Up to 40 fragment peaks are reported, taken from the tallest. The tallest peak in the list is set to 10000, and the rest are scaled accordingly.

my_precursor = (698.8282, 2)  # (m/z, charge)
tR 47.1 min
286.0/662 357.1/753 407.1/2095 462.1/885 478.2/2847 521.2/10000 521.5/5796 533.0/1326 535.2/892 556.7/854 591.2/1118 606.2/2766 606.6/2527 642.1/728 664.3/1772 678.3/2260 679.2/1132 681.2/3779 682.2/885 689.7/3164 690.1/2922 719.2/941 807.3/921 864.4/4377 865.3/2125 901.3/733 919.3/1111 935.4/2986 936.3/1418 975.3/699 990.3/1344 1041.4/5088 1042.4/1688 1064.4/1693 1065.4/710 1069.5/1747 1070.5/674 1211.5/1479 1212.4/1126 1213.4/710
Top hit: GQFEAGESLAMTR
Probability correct: 99%
Modified residues: none
Chemical formula: C58H93N17O21S
Theoretical neutral mass: 1395.6453 Da
Precursor error: -2.4 ppm
Explained intensity: 48%
Bonds covered: 9 of 12
Precursor neutral mass: 1395.642 Da
Order not fixed by the main ion series: G1-Q2, M11-R13
Assignments:
286.0/662[?] 357.1/753[?] 407.1/2095[y3] 462.1/885[b4] 478.2/2847[y4] 521.2/10000[?] 521.5/5796[?] 533.0/1326[b5 or y10++] 535.2/892[?] 556.7/854[?] 591.2/1118[y5] 606.2/2766[y11++] 606.6/2527[?] 642.1/728[?] 664.3/1772[?] 678.3/2260[y6] 679.2/1132[y6 M+1] 681.2/3779[?] 682.2/885[?] 689.7/3164[parent-H2O++] 690.1/2922[?] 719.2/941[b7] 807.3/921[y7] 864.4/4377[y8] 865.3/2125[y8 M+1] 901.3/733[b9-H2O] 919.3/1111[b9] 935.4/2986[y9] 936.3/1418[y9 M+1] 975.3/699[?] 990.3/1344[b10] 1041.4/5088[?] 1042.4/1688[?] 1064.4/1693[y10] 1065.4/710[y10 M+1] 1069.5/1747[?] 1070.5/674[?] 1211.5/1479[y11] 1212.4/1126[y11 M+1] 1213.4/710[?]

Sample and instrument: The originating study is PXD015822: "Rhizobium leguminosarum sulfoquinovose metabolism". Sample source (organism): Rhizobium cf. leguminosarum. The sample: material: whole cell lysate; treatment: sulfoquinovose. The digest was prepared with trypsin. Note that the data were acquired on LTQ Orbitrap Elite with CID fragmentation. MS2 resolution: low (0.5 m/z tolerance).